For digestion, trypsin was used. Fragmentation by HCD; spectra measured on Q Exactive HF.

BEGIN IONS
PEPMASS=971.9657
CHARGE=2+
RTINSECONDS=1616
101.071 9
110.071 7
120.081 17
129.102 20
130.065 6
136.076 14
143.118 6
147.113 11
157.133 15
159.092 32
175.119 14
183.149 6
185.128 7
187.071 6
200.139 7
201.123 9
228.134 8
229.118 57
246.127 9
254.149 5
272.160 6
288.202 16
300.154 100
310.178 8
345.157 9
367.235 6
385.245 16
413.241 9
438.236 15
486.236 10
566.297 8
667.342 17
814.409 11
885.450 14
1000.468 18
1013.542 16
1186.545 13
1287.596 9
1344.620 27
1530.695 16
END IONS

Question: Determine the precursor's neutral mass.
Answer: Applying (m/z − 1.00728) × 2 yields 1941.917 Da.

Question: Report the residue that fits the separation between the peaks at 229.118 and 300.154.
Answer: The gap equals 71.036 and corresponds to alanine (A), which has a residue mass of 71.037.

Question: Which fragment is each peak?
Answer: y1 +K at 147.113, y2 +Y at 310.178, y4 +GA at 438.236, y5 +Q at 566.297, y6 +T at 667.342, y7 +F at 814.409, y8 +A at 885.450, y9 +D at 1000.468, y10 +W at 1186.545, y11 +T at 1287.596, y12 +G at 1344.620, y13 +W at 1530.695, b2 +ID at 229.118, b3 +A at 300.154, b4 +I at 413.241, y1-H2O at 129.102, a2 at 201.123, a3 at 272.160, a4 at 385.245, internal-AI-CO at 157.133, internal-AI at 185.128, internal-DA at 187.071, internal-WGT at 345.157, internal-DAIW at 486.236, immonium Q at 101.071, immonium F at 120.081, immonium Y at 136.076, immonium W at 159.092

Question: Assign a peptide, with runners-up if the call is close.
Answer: IDAIWGTWDAFTQGAYK [99%]

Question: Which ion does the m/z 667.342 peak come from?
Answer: The annotation at m/z 667.342 is y6, which stands for the last 6 residues (TQGAYK), charge 1+.

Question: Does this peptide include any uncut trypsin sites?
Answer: The peptide contains none.